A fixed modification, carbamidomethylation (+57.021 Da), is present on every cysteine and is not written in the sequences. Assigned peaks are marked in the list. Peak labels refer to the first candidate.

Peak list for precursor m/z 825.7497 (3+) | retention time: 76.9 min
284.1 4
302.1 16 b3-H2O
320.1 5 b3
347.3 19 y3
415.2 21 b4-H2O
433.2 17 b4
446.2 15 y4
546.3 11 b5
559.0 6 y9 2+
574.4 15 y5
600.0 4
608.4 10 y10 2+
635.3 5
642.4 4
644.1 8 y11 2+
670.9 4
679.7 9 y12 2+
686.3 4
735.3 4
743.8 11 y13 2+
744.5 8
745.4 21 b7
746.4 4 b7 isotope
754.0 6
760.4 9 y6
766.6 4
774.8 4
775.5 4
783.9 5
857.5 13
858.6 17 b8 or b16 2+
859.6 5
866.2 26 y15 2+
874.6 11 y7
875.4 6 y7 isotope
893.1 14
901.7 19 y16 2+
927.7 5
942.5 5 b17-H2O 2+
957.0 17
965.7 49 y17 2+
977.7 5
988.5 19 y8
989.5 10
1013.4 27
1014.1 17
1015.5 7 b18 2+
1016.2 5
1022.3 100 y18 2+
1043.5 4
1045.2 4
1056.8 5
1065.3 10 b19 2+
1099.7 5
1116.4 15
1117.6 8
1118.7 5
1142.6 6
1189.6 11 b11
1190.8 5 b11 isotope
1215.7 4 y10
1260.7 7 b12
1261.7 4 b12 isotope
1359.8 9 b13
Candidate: (+27.99)-GFSILQAIMEAAVQNNWQVTAR
Chance of being right: 55%
Alternatives: GFS(+27.99)ILQAIMEAAVQNNWQVTAR [30%]

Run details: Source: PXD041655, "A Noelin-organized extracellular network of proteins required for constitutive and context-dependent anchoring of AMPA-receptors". Species listed for the study: Mus musculus and Rattus norvegicus. Sample conditions: method: Orbitrap Elite, nanoLC-MS/MS, CID top-10, positive; genotype: wild type; treatment: affinity purification with anti-GluA1-4 antibody mix. Enzyme: trypsin. Fragmented by CID. Fragment masses are of low resolution, good to about 0.5 m/z.